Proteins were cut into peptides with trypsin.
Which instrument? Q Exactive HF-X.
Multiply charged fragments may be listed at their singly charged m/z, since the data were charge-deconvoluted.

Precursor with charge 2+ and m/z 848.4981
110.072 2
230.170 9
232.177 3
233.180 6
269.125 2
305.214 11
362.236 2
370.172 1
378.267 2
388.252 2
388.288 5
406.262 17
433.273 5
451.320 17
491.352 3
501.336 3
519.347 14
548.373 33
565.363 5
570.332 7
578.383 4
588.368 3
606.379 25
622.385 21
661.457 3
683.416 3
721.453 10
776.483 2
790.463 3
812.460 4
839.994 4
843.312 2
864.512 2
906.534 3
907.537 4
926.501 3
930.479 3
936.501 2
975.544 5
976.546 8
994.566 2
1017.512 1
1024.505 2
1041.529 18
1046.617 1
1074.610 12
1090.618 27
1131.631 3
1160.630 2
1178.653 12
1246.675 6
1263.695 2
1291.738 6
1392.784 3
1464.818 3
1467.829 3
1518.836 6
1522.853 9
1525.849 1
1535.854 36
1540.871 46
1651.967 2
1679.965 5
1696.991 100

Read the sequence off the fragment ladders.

The precursor, m/z 848.4981 with charge state 2+, has neutral mass 1694.982 Da.

y ions read from the C-terminal end; the starting point is water plus a proton (19.018):
y1 451.320: +432.302 = K(+304.21)
y2 565.363: +114.043 = N
y3 622.385: +57.022 = G
y4 721.453: +99.068 = V
y6 906.534: +185.081 = a gap that could be A + N, or G + Q
y8 1090.618: +184.084 = a gap that could be P + S
Step from the final y ion to the whole peptide (MH+): 605.37 = a gap, not read here

Reading the b ions from the N-terminus, with a proton (1.007) as the start:
b1 406.262: +405.255 = T with the terminal +304.21
b2 519.347: +113.085 = L/I
b3 606.379: +87.032 = S
b5 790.463: +184.084 = a gap that could be P + S
b7 975.544: +185.081 = a gap that could be A + N, or G + Q
b8 1074.610: +99.066 = V
b9 1131.631: +57.021 = G
The last b ion falls 546.35 short of MH+ minus water, which corresponds to a gap that could be K(+304.21) + N

Combined: (+304.21)-TLS[184.084][185.081]VGNK(+304.21). These steps give only the mass of each gap. Each L may be isoleucine.

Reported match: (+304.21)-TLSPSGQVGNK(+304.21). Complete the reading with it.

184.084 = PS (calculated 184.085)
185.081 = GQ (calculated 185.080)
The peptide's calculated mass is 1694.981 Da.

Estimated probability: 0.99
Peak assignments:
m/z 305.214: intact tag
m/z 370.172: int(PSGQ)
m/z 378.267: a1
m/z 406.262: b1
m/z 451.320: y1
m/z 491.352: a2
m/z 501.336: b2-H2O
m/z 519.347: b2
m/z 565.363: y2
m/z 578.383: a3
m/z 588.368: b3-H2O
m/z 606.379: b3
m/z 622.385: y3
m/z 721.453: y4
m/z 790.463: b5
m/z 906.534: y6
m/z 975.544: b7
m/z 976.546: y7-NH3
m/z 1046.617: a8
m/z 1074.610: b8
m/z 1090.618: y8
m/z 1131.631: b9
m/z 1160.630: y9-NH3